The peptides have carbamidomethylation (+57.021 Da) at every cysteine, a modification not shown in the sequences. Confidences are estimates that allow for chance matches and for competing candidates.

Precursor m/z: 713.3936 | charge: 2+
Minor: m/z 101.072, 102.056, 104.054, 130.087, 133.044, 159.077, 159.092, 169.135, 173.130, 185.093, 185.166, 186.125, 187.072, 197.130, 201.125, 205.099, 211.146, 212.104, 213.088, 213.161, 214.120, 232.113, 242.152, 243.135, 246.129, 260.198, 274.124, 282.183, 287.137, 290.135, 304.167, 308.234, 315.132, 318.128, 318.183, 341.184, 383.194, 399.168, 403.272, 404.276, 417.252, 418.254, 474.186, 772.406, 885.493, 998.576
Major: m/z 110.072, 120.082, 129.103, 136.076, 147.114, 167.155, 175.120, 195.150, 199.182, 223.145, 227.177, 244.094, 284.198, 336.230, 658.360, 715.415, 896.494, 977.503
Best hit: GEGAILINPWDIK
Probability: 99%
PTMs: none | Chemical formula: C66H104N16O19 | Calculated mass: 1424.7664 Da | Mass error: +4.4 ppm | Intensity explained: 19% | Precursor neutral mass: 1424.773 Da
Matched peaks: y1 147.114, y1-H2O 129.103, b3 244.094, y5 658.360, y1-NH3 130.087, a2 159.077, immonium W 159.092, y8 998.576, y6 772.406, a4 287.137, b4 315.132, b2 187.072, y7 885.493, y2 260.198, immonium E 102.056

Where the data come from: The sample comes from Candida albicans. Sample details: material: isolated mitochondria; extract: FASP trypsin digest. Digestion: trypsin. Recorded with HCD fragmentation (instrument: LTQ Orbitrap Elite).